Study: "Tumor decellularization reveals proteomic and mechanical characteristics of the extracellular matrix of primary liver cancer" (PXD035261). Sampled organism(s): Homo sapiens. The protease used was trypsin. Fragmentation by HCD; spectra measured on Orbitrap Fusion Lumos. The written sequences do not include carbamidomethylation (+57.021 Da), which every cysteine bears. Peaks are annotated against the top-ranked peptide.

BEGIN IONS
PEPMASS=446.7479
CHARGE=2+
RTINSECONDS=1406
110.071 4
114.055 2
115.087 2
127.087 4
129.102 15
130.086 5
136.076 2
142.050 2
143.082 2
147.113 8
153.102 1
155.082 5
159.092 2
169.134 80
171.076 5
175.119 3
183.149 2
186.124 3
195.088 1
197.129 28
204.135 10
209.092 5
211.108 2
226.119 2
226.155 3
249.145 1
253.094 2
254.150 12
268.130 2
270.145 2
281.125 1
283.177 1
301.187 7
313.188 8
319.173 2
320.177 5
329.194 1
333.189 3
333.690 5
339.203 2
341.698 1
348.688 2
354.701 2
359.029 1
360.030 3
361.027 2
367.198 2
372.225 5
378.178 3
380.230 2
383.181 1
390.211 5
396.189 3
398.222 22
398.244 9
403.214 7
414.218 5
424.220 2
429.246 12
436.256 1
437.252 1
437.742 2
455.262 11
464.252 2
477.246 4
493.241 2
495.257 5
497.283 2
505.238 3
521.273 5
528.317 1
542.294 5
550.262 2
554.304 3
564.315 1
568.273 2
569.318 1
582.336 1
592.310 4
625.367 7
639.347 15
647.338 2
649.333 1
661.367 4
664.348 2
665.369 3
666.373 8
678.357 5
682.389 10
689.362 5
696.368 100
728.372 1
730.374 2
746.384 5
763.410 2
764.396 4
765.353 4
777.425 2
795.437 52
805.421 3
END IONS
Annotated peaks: [(147.113, "y1"), (204.135, "y2"), (301.187, "y3"), (398.244, "y4"), (455.262, "y5"), (542.294, "y6"), (639.347, "y7"), (320.177, "y7++"), (696.368, "y8"), (348.688, "y8++"), (795.437, "y9"), (398.222, "y9++"), (197.129, "b2"), (254.150, "b3"), (495.257, "b6"), (592.310, "b7"), (689.362, "b8"), (746.384, "b9"), (129.102, "y1-H2O"), (130.086, "y1-NH3"), (186.124, "y2-H2O"), (283.177, "y3-H2O"), (380.230, "y4-H2O"), (678.357, "y8-H2O"), (777.425, "y9-H2O"), (333.189, "b4-H2O"), (477.246, "b6-H2O"), (728.372, "b9-H2O"), (169.134, "a2"), (226.155, "a3"), (564.315, "a7"), (661.367, "a8"), (437.742, "parent-H2O++"), (127.087, "internal GP-CO"), (155.082, "internal GP"), (493.241, "internal PSGPPG")]
Candidate: PVGPSGPPGK (near certain, 99%)
Elemental formula: C40H65N11O12
Precursor mass error: -0.2 ppm
Share of listed intensity explained: 70%
Bonds covered: 9 of 9
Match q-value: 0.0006
Taxon: Homo sapiens
Specificity: one end was not made by the enzyme